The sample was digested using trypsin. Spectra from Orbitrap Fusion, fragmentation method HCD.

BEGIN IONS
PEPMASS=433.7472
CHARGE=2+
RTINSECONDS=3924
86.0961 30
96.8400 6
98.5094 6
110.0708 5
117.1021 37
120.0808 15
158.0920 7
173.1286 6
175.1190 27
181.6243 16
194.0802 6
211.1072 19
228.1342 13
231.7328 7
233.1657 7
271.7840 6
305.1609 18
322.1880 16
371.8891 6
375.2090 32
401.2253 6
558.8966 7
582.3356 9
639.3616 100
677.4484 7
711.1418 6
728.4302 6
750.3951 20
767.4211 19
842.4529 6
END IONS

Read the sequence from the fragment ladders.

Precursor at m/z 433.7472 and 2+, hence neutral mass 865.480 Da.

y series, C-terminal end first, starting from the mass of water plus a proton (19.018):
y1 175.1190: +156.1012 = R
y2 322.1880: +147.0690 = F
y4 582.3356: +260.1476 = a gap that fits F + L/I (order open)
y5 639.3616: +57.0260 = G
y6 767.4211: +128.0595 = Q
The last y ion falls 99.07 short of MH+, which corresponds to V

Sequence with mass gaps: VQG<gap 260.1476>FR.

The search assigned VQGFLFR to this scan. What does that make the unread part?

260.1476 Da is FL, whose residues add up to 260.152.
Total: 865.481 Da calculated, 865.480 Da from the precursor.

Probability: 0.99
Marked peaks:
ion	m/z
imm(L/I)	86.0961
imm(F)	120.0808
y1-NH3	158.0920
y1	175.1190
b2-NH3	211.1072
b2	228.1342
y2-NH3	305.1609
y2	322.1880
y4	582.3356
y5	639.3616
y6-NH3	750.3951
y6	767.4211